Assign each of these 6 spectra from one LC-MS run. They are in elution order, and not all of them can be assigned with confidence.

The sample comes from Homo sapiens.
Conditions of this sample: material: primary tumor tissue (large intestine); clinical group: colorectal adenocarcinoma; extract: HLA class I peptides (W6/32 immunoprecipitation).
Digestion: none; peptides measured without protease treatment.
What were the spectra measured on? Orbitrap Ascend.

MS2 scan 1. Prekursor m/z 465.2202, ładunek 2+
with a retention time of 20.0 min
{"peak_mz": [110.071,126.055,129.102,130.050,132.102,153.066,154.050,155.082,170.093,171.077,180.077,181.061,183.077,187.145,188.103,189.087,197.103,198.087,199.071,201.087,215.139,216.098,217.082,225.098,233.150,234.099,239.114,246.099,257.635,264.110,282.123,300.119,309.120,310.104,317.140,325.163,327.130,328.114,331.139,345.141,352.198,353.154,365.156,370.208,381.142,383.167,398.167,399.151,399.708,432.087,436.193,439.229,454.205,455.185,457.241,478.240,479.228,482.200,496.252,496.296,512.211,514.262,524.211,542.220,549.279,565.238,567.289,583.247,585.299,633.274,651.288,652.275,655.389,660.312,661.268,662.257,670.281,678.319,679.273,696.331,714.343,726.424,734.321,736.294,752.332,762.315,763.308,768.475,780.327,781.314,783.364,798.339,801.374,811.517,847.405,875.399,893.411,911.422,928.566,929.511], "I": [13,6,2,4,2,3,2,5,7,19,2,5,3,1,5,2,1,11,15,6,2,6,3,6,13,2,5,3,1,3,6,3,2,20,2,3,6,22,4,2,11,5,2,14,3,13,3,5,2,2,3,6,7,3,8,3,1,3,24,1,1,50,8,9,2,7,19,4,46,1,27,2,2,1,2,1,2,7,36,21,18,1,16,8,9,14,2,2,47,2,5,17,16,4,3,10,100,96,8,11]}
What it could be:
- QSEAGSHTI | 50%
- QSEAGSHTL | 50%
The I/L forms fit the peaks equally well.
Labelled peaks, taking the likeliest candidate: 110.07 = Imm-H, 132.10 = y1, 183.08 = int(EA-H2O), 188.10 = a2, 189.09 = int(SE-CO), 197.10 = int(SH-CO), 198.09 = b2-H2O, 199.07 = b2-NH3, 201.09 = int(EA), 215.14 = y2-H2O, 216.10 = b2, 217.08 = int(SE), 225.10 = int(SH), 233.15 = y2, 239.11 = int(HT), 257.64 = y5++, 327.13 = b3-H2O, 328.11 = b3-NH3, 345.14 = b3, 352.20 = y3-H2O, 353.15 = int(AGSH), 370.21 = y3, 383.17 = int(GSHT), 398.17 = b4-H2O, 399.15 = b4-NH3, 439.23 = y4-H2O, 455.19 = b5-H2O, 457.24 = y4, 496.25 = y5-H2O, 514.26 = y5, 542.22 = b6-H2O, 567.29 = y6-H2O, 585.30 = y6, 679.27 = b7-H2O, 696.33 = y7-H2O, 714.34 = y7, 780.33 = b8-H2O, 781.31 = b8-NH3, 783.36 = y8-H2O, 798.34 = b8, 801.37 = y8

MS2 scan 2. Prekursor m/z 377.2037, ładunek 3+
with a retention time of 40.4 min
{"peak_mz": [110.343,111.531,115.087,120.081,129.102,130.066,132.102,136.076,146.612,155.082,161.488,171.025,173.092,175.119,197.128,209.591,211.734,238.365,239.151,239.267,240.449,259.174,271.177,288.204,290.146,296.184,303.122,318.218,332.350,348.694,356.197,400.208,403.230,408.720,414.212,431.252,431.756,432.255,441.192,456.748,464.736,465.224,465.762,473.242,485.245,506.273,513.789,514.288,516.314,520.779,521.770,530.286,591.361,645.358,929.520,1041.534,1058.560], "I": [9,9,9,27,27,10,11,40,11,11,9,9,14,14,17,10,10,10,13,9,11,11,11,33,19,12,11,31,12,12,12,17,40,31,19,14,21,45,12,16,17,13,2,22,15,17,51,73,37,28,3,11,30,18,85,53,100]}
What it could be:
- AERQELDRL | 99%
Labelled peaks: 132.10 = y1, 173.09 = a2, 271.18 = y2-NH3, 288.20 = y2, 403.23 = y3, 414.21 = int(ERQ), 456.75 = y7-NH3++, 485.25 = b4, 516.31 = y4, 520.78 = y8-H2O++, 645.36 = y5, 929.52 = y7, 1041.53 = y8-NH3, 1058.56 = y8

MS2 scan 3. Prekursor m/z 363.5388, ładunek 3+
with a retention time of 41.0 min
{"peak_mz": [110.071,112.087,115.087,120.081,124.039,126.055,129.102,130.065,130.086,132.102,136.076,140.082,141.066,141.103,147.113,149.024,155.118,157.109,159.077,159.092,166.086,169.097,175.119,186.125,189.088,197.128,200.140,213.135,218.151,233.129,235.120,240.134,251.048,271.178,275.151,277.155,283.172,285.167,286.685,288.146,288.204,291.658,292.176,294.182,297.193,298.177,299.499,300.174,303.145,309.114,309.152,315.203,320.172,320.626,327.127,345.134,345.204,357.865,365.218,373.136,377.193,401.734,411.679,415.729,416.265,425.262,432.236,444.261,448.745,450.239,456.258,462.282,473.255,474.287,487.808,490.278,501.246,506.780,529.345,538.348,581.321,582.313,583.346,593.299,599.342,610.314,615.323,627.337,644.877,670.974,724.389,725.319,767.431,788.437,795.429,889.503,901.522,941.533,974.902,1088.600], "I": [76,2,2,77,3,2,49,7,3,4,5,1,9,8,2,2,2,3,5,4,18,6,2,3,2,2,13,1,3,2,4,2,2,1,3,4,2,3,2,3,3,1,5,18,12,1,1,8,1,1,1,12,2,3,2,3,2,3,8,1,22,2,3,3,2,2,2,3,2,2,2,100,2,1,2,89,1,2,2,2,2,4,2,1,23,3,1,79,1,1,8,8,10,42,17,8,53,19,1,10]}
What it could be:
- RYGIHPAKF | 99%
Labelled peaks: 110.07 = Imm-H, 112.09 = Imm-R-NH3, 120.08 = Imm-F, 136.08 = Imm-Y, 141.10 = int(PA-CO), 166.09 = y1, 169.10 = int(PA), 200.14 = int(AK), 235.12 = int(HP), 277.16 = y2-NH3, 291.66 = y5-NH3++, 292.18 = a2, 294.18 = y2, 297.19 = int(PAK), 303.15 = b2-NH3, 320.17 = b2, 357.87 = parent-NH3+++, 365.22 = y3, 377.19 = b3, 444.26 = y4-H2O, 462.28 = a4, 473.26 = b4-NH3, 490.28 = b4, 599.34 = a5, 610.31 = b5-NH3, 627.34 = b5, 724.39 = b6, 767.43 = a7, 795.43 = b7, 1088.60 = parent

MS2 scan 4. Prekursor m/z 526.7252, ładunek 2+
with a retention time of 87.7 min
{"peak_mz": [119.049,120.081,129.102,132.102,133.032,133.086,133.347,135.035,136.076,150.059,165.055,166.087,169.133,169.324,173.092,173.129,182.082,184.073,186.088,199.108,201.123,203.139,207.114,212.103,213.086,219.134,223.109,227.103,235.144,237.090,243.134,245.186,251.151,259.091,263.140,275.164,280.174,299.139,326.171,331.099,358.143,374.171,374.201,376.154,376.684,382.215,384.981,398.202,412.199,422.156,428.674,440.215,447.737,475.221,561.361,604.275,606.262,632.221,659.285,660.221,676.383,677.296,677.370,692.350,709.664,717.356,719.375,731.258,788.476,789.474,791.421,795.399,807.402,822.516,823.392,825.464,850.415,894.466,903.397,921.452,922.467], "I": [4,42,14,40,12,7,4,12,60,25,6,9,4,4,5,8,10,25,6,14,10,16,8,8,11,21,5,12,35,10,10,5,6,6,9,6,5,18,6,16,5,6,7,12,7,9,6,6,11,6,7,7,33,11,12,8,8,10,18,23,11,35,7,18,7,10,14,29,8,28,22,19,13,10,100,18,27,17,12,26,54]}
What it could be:
- TPEFMAPEM | 90%
Labelled peaks: 120.08 = Imm-F, 150.06 = y1, 199.11 = b2, 358.14 = y3-H2O, 376.15 = y3, 475.22 = b4, 606.26 = b5, 659.29 = b6-H2O, 677.30 = b6, 903.40 = b8

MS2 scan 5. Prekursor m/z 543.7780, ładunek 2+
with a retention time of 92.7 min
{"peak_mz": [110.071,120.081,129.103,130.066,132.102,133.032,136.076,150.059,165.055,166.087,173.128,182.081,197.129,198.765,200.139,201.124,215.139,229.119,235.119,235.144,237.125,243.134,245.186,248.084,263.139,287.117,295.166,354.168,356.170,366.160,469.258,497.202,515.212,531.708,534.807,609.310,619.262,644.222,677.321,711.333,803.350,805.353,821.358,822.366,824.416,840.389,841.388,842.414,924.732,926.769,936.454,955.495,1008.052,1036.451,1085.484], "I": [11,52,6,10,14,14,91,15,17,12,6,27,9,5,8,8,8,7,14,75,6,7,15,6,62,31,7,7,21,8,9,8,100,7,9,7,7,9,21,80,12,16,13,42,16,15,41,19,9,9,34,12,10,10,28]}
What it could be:
- VYIPVPMHM | 99%
Labelled peaks: 110.07 = Imm-H, 136.08 = Imm-Y, 150.06 = y1, 197.13 = int(PV), 235.14 = a2, 263.14 = b2, 287.12 = y2, 356.17 = y6++, 366.16 = int(PMH), 497.20 = y4-H2O, 515.21 = y4, 711.33 = y6, 824.42 = y7

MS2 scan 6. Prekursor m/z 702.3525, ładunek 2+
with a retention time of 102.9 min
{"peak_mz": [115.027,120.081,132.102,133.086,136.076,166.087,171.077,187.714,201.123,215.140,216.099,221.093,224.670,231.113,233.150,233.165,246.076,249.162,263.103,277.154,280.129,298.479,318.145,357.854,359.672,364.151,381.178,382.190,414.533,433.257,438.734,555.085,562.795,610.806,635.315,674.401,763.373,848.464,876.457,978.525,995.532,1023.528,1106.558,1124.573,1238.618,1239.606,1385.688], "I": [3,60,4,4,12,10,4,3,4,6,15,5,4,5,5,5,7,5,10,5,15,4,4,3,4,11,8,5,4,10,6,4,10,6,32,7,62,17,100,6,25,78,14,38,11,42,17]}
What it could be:
- RYISDQLFTNF | 99%
Labelled peaks: 120.08 = Imm-F, 136.08 = Imm-Y, 166.09 = y1, 201.12 = int(IS), 216.10 = int(TN), 249.16 = int(YI-CO), 263.10 = y2-NH3, 277.15 = int(YI), 280.13 = y2, 364.15 = y3-NH3, 381.18 = y3, 382.19 = b6++, 433.26 = b3, 438.73 = b7++, 562.80 = b9++, 610.81 = b10-H2O++, 635.32 = b5, 763.37 = b6, 848.46 = a7, 876.46 = b7, 995.53 = a8, 1023.53 = b8, 1106.56 = b9-H2O, 1124.57 = b9, 1238.62 = b10